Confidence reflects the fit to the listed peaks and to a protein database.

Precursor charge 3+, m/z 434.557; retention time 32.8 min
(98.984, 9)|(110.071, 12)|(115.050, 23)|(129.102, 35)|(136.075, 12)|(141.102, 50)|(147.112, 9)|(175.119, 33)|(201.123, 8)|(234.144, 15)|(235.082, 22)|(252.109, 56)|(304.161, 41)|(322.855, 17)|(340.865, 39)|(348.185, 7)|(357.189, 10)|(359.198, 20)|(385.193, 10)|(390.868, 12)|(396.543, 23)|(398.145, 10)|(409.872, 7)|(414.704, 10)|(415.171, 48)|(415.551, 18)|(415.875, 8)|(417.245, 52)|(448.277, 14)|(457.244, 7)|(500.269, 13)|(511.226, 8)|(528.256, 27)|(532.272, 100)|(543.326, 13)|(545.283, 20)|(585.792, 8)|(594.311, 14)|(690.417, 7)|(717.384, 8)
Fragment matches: {"175.119": "y1", "304.161": "y2", "417.245": "y3", "532.272": "y4", "594.311": "y8++", "396.543": "y8+++", "252.109": "b2", "415.171": "b3", "528.256": "b4", "585.792": "y8-NH3++", "235.082": "b2-NH3", "398.145": "b3-NH3", "511.226": "b4-NH3", "110.071": "imm(H)", "136.075": "imm(Y)"}
Match: NHYLK[+114.0429]DIER
Est. probability: 0.99
Matched intensity: 55%; Backbone bonds with an ion: 8 of 8; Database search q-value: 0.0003; Organism: Mus musculus; Observed mass: 1300.649 Da; Residues whose order the peaks leave open: none

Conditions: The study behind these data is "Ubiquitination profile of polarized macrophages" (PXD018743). The sample derives from Mus musculus. Experimental condition: material: macrophages; treatment: interleukin-4; extract: K-ε-GG ubiquitin remnant peptide enrichment. The peptides result from digestion with trypsin. Fragmentation was carried out by HCD, with Q Exactive as the instrument.